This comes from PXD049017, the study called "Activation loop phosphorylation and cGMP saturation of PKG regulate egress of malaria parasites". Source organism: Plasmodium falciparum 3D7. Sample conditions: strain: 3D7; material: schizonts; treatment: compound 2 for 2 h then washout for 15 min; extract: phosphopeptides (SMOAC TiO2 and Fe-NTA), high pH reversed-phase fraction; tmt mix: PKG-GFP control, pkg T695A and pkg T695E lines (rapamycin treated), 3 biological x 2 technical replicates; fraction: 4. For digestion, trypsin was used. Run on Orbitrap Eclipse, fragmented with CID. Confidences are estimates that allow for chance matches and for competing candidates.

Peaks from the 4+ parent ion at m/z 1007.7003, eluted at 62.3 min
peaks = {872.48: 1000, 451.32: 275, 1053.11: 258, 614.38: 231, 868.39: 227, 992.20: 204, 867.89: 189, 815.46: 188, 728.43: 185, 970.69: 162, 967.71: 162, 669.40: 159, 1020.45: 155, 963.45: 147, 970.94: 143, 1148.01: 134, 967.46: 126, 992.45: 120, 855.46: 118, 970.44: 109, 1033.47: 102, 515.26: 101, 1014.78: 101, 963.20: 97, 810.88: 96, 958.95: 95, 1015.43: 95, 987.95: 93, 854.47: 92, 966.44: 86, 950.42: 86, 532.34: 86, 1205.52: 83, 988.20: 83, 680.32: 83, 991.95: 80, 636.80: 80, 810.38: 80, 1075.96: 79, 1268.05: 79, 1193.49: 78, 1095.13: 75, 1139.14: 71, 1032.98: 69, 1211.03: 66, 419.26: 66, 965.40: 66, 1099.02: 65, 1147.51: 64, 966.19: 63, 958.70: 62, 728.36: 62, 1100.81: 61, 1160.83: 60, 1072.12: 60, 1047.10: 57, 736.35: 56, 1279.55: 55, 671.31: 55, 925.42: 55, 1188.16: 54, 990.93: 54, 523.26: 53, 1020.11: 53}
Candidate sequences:
* [TMTpro]-NIHMNDENSLM[Oxidation]DNDGERNNS[Phospho]NNNIGSNYK[TMTpro]	95%
Calculated monoisotopic mass: 4026.7719 Da | Precursor mass error: +0.1 ppm | Bond coverage: 14 of 28 | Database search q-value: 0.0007 | Protein match: Ankyrin-repeat protein, putative (PF3D7_0627100, C6KTA7) | Position in protein: 869-897 | Neutral mass: 4026.772 Da
Assigned peaks: 451.32 y1, 614.38 y2, 728.43 y3, 815.46 y4, 872.48 y5, 1032.98 y15^2+, 1147.51 y17^2+, 419.26 b1, 532.34 b2, 669.40 b3, 515.26 b6^2+, 636.80 b8^2+, 680.32 b9^2+, 810.38 b11^2+, 867.89 b12^2+, 854.47 y5-H2O, 855.46 y5-NH3, 671.31 b9-H2O^2+, 810.88 b11^2+ M+1, 868.39 b12^2+ M+1, 1033.47 y15^2+ M+1, 1148.01 y17^2+ M+1